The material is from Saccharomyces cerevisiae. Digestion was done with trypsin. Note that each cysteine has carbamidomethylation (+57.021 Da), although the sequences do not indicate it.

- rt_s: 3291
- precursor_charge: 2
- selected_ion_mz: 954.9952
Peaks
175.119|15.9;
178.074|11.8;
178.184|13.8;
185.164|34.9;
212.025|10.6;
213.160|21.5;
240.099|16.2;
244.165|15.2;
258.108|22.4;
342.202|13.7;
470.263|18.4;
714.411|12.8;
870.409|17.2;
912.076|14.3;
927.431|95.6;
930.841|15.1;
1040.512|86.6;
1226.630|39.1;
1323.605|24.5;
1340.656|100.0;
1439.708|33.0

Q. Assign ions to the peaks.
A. 175.119: y1; 185.164: a2; 213.160: b2; 240.099: internal-EQ-H2O; 258.108: internal-EQ; 342.202: b3; 470.263: b4; 870.409: y7; 927.431: y8; 1040.512: y9; 1340.656: y12

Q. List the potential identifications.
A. VIEQVNSVIGSFFANER 0.99

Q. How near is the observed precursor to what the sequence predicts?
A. Since the calculated m/z is 954.9943, the error works out to +0.9 ppm.